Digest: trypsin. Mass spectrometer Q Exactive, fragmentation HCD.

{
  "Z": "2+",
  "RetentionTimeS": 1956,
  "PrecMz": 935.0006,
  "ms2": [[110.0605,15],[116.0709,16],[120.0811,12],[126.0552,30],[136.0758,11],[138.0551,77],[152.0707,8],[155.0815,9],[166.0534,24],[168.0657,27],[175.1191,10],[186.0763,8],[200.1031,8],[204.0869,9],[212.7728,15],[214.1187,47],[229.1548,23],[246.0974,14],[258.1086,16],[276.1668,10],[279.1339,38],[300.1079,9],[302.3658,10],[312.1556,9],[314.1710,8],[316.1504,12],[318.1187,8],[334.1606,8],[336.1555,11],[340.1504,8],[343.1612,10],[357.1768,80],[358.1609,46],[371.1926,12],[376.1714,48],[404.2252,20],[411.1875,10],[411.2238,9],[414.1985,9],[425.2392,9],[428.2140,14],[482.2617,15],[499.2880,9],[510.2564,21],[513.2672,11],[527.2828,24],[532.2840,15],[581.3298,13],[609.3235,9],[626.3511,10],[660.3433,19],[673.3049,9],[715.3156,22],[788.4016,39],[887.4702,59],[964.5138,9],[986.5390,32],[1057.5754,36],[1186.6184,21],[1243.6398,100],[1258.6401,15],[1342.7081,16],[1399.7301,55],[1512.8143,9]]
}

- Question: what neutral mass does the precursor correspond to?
  The value is 1867.987 Da, the product of (m/z − 1.00728) and 2.

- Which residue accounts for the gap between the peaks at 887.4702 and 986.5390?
  The spacing comes out at 99.0688. That corresponds to valine (V), residue mass 99.0684.

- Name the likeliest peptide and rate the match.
  * VNE(me)LGVGEAVVQQQGATR: 90%

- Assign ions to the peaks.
    175.1191 y1
  214.1187 b2
  258.1086 internal-NE(me)
  276.1668 y2
  314.1710 internal-E(me)LG
  340.1504 b3-17
  343.1612 internal-GVGE
  357.1768 b3
  371.1926 internal-NE(me)L
  404.2252 y4
  428.2140 internal-NE(me)LG
  499.2880 a5
  510.2564 b5-17
  527.2828 b5
  532.2840 y5
  609.3235 b6-17
  626.3511 b6
  660.3433 y6
  788.4016 y7
  887.4702 y8
  964.5138 b10-18
  986.5390 y9
  1057.5754 y10
  1186.6184 y11
  1243.6398 y12
  1342.7081 y13
  1399.7301 y14
  1512.8143 y15

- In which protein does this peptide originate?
  Protein translocase subunit SecD (secD, A0A128WSD9), residues 238 to 255.

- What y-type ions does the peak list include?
  y1, y2, y4, y5, y6, y7, y8, y9, y10, y11, y12, y13, y14 and y15.